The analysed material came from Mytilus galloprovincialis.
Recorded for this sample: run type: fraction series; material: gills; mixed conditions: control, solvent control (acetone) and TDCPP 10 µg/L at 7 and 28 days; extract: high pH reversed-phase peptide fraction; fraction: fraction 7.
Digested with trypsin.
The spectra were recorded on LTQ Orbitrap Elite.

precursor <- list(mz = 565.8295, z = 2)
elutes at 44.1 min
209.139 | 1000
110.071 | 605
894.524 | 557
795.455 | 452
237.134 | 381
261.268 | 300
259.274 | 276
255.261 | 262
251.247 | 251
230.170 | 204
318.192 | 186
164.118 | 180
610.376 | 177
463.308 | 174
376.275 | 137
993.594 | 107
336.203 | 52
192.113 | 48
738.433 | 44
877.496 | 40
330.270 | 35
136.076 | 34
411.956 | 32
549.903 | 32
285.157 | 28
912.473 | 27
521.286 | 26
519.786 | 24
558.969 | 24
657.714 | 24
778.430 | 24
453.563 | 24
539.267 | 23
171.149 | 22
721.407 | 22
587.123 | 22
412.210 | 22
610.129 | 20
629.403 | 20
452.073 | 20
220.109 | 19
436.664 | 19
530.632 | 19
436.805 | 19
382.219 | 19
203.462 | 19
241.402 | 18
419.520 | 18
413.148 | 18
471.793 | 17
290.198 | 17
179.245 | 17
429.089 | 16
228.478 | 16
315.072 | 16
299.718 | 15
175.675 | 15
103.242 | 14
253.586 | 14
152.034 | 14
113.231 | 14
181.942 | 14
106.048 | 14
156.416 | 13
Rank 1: HVVGQFSK[+229.1629]
How sure: 99%
Alternatives: none in contention
Modifications: a TMT 6/10/11-plex tag on K8 | Monoisotopic mass: 1129.6447 Da | Precursor error: -0.2 ppm | Explained intensity: 67% | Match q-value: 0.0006 | Residues whose order the peaks leave open: none
Marked peaks:
209.139 | 1000 <a(2)>
110.071 | 605 <immonium H>
894.524 | 557 <y(6)>
795.455 | 452 <y(5)>
237.134 | 381 <b(2)>
261.268 | 300 <?>
259.274 | 276 <?>
255.261 | 262 <?>
251.247 | 251 <?>
230.170 | 204 <whole tag>
318.192 | 186 <b(3)-H2O>
164.118 | 180 <?>
610.376 | 177 <y(3)>
463.308 | 174 <y(2)>
376.275 | 137 <y(1)>
993.594 | 107 <y(7)>
336.203 | 52 <b(3)>
192.113 | 48 <?>
738.433 | 44 <y(4)>
877.496 | 40 <y(6)-NH3>
330.270 | 35 <?>
136.076 | 34 <?>
411.956 | 32 <?>
549.903 | 32 <?>
285.157 | 28 <VGQ internal>
912.473 | 27 <?>
521.286 | 26 <b(5)>
519.786 | 24 <?>
558.969 | 24 <?>
657.714 | 24 <?>
778.430 | 24 <y(5)-NH3>
453.563 | 24 <?>
539.267 | 23 <?>
171.149 | 22 <?>
721.407 | 22 <y(4)-NH3>
587.123 | 22 <?>
412.210 | 22 <?>
610.129 | 20 <?>
629.403 | 20 <?>
452.073 | 20 <?>
220.109 | 19 <?>
436.664 | 19 <?>
530.632 | 19 <?>
436.805 | 19 <?>
382.219 | 19 <?>
203.462 | 19 <?>
241.402 | 18 <?>
419.520 | 18 <?>
413.148 | 18 <?>
471.793 | 17 <?>
290.198 | 17 <?>
179.245 | 17 <?>
429.089 | 16 <?>
228.478 | 16 <?>
315.072 | 16 <?>
299.718 | 15 <?>
175.675 | 15 <?>
103.242 | 14 <?>
253.586 | 14 <?>
152.034 | 14 <?>
113.231 | 14 <?>
181.942 | 14 <?>
106.048 | 14 <?>
156.416 | 13 <?>